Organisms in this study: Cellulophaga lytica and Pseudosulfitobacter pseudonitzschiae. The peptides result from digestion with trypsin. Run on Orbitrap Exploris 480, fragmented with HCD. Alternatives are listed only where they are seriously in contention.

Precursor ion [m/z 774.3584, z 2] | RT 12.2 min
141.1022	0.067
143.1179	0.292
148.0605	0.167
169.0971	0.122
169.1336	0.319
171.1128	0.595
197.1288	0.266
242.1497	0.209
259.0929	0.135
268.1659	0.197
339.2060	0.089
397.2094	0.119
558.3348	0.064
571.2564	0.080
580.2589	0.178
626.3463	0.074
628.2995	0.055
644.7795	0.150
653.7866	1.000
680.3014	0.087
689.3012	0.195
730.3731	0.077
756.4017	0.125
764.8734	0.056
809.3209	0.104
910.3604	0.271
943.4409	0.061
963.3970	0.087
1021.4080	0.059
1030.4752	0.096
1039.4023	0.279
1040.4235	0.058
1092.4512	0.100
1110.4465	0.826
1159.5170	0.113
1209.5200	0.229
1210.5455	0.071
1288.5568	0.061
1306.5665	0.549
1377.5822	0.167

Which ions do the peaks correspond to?
- 148.0605: y1 +E
- 809.3209: y7
- 910.3604: y8 +T
- 1039.4023: y9 +E
- 1110.4465: y10 +A
- 1209.5200: y11 +V
- 1306.5665: y12 +P
- 653.7866: y12^2
- 1377.5822: y13 +A
- 689.3012: y13^2
- 171.1128: b2 +AV
- 242.1497: b3 +A
- 339.2060: b4 +P
- 259.0929: y2-18
- 1021.4080: y9-18
- 1092.4512: y10-18
- 1288.5568: y12-18
- 644.7795: y12-18^2
- 680.3014: y13-18^2
- 143.1179: a2
- 141.1022: int AP-28
- 169.0971: int AP
- 169.1336: int PV-28
- 197.1288: int PV
- 268.1659: int VAP
- 397.2094: int PVAE
- 626.3463: int PVAETK

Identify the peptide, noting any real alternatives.
AVAPVAETKSDDSEE
Chance of being right: 99%
Runners-up: none close

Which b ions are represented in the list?
b2, b3 and b4.

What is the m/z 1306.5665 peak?
What appears at m/z 1306.5665 is y12, namely the last 12 residues (PVAETKSDDSEE), charge 1+.